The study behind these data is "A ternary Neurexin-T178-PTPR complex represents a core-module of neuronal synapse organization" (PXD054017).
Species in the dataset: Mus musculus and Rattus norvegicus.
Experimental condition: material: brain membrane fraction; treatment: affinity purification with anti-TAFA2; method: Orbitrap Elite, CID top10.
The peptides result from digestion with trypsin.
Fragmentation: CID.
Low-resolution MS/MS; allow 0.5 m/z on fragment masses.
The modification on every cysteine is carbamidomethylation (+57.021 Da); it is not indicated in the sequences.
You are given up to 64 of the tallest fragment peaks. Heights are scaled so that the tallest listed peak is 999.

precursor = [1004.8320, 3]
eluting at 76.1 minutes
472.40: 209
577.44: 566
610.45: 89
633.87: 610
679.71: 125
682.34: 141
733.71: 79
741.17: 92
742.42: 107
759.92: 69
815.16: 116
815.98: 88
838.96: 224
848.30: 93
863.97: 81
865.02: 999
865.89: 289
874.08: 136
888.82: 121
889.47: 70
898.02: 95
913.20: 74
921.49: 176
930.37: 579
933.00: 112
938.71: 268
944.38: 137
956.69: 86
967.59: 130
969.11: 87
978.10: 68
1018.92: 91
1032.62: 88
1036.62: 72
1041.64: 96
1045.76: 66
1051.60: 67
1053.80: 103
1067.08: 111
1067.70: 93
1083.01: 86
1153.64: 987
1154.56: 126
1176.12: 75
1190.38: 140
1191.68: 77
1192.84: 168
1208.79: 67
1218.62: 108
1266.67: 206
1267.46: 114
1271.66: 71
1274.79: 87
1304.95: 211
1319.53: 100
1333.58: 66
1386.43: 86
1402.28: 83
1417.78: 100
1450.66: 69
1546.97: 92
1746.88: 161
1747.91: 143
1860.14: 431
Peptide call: N(+0.98)DLVSGIDEFLDQVTVLPPGEWDPSIR
Probability: 0.85
Molecular formula: C135H206N32O46; Precursor error: -0.7 ppm; Share of listed intensity explained: 53%; Bonds covered: 4 of 26; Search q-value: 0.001; Precursor neutral mass: 3011.474 Da; Order taken from the database: N1-E9, F10-V16, P18-D23, P24-R27
Fragment assignments: y4 at 472.40, y10²⁺ at 577.44, y11²⁺ at 633.87, b7-H2O at 682.34, b16-H2O²⁺ at 865.02, b16²⁺ at 874.08, b17-H2O²⁺ at 921.49, b17²⁺ at 930.37, b9 at 944.38, y10 at 1153.64, y10 M+1 at 1154.56, y11 at 1266.67, b12 or b24²⁺ at 1319.53, b16 at 1746.88, b16 M+1 at 1747.91, b17 at 1860.14